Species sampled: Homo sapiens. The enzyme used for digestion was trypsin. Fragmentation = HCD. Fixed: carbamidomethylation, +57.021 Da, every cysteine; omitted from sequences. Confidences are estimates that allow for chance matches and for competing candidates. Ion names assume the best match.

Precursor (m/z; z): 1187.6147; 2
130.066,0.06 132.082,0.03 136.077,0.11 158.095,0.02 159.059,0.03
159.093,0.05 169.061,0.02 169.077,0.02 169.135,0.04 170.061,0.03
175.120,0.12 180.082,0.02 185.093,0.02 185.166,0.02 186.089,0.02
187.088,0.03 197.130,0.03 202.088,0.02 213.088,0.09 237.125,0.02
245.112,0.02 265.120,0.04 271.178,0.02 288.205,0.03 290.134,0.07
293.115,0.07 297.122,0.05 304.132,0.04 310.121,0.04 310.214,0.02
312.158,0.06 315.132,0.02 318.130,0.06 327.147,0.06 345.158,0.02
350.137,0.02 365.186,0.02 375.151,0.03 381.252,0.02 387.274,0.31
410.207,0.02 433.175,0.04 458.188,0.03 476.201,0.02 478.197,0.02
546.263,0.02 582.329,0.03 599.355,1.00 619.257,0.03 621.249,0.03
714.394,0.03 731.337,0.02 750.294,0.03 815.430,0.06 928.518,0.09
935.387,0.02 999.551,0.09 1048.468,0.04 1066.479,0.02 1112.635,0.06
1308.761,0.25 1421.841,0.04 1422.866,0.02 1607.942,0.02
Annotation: y1 at 175.120 | y2 at 288.205 | y3 at 387.274 | y5 at 599.355 | y7 at 815.430 | y8 at 928.518 | y9 at 999.551 | y10 at 1112.635 | y12 at 1308.761 | y13 at 1421.841 | b2 at 318.130 | b3 at 375.151 | b4 at 476.201 | b9 at 1066.479 | y1-NH3 at 158.095 | y2-NH3 at 271.178 | y5-NH3 at 582.329 | b4-H2O at 458.188 | b5-H2O at 621.249 | b6-H2O at 750.294 | b8-H2O at 935.387 | b9-H2O at 1048.468 | a2 at 290.134 | int PV-CO at 169.135 | int DP-CO at 185.093 | int GQ at 186.089 | int PV at 197.130 | int DP at 213.088 | int TY-CO at 237.125 | int TY at 265.120 | int YE at 293.115 | int EGQ-H2O at 297.122 | int LPV at 310.214 | int PDV at 312.158 | int EGQ at 315.132 | int WGT-H2O at 327.147 | int WGT at 345.158 | int YEG at 350.137 | int PVLA at 381.252 | int YEGQ at 478.197 | Y immonium at 136.077 | W immonium at 159.093
Interpretation: MWGTYEGQLPVLAITDPDVIR (99%)
Mods: none | Precursor mass error: +4.6 ppm | Share of listed intensity explained: 85% | Bond coverage: 13 of 20 | Protein: Cytochrome P450 3A5 (CYP3A5, P20815) | Location: 71-91 | Neutral mass: 2373.215 Da